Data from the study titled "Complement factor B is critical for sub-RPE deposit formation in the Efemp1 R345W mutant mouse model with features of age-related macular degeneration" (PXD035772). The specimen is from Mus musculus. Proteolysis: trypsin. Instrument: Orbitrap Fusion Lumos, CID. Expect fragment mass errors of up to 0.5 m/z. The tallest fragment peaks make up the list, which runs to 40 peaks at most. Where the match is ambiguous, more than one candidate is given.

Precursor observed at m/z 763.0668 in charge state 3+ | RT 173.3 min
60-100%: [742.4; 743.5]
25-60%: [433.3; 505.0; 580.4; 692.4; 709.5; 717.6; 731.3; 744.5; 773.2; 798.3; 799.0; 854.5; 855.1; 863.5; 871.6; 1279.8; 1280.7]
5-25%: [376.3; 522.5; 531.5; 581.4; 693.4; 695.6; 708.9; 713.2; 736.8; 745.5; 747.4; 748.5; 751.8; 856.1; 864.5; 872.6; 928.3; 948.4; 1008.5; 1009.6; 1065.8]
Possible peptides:
1. [TMT6plex]-SFLDGNPTFAHQYFGK[TMT6plex], very strong
Error: -2.3 ppm
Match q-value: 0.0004
Identified fragments:
y1	376.3
y2	433.3
y6++	505.0
b8-H2O++	522.5
b8++	531.5
y3	580.4
y3 M+1	581.4
b4	692.4
b4 M+1	693.4
b11++	708.9
y10++	713.2
y4	743.5
y4 M+1	744.5
b12++	773.2
y12++	798.3
b13++	854.5
b6	863.5
b6 M+1	864.5
y5	871.6
y5 M+1	872.6
b14++	928.3
y6	1008.5
b10	1279.8
b10 M+1	1280.7